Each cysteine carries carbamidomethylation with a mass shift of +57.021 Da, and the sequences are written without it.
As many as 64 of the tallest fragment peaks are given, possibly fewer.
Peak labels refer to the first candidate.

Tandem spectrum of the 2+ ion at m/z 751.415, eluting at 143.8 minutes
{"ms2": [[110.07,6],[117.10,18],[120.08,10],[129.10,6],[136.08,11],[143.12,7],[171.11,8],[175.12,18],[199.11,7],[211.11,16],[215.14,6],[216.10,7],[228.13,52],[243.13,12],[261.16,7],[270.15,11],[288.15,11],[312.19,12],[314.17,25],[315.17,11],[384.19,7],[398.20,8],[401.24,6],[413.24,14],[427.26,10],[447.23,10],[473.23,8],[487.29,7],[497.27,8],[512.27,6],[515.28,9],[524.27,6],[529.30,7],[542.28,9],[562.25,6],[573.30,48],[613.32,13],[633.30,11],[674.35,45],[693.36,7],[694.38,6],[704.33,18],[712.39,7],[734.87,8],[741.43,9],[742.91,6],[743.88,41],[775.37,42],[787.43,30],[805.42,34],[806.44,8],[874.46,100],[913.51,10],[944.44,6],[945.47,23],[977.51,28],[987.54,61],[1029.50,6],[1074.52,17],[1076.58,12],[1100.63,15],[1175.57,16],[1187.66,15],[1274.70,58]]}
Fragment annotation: 175.12 y1+ +R, 573.30 y5+, 674.35 y6+ +T, 787.43 y7+ +L, 874.46 y8+ +S, 987.54 y9+ +L, 1100.63 y10+ +L, 1187.66 y11+ +S, 1274.70 y12+ +S, 228.13 b2+ +VQ, 315.17 b3+ +S, 515.28 b5+ +SL, 693.36 y13-NH3++, 211.11 b2-NH3+, 384.19 b4-H2O+, 497.27 b5-H2O+, 171.11 internal TP-CO, 199.11 internal TP, 215.14 internal LT, 216.10 internal QS, 270.15 internal TPA, 288.15 internal SSL, 312.19 internal LTP
Proposed peptide: VQSSLLSLTPATER
Probability: 0.99
Mods: none
Calculated monoisotopic mass: 1500.8148 Da
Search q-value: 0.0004
Order not shown by the fragments: V1-Q2, P10-E13

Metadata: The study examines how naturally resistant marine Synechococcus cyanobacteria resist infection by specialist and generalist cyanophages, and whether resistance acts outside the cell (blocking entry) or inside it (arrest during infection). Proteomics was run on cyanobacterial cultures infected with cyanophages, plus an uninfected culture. The enzyme used for digestion was trypsin. The mass spectrometer used was Q Exactive, with HCD as the fragmentation method.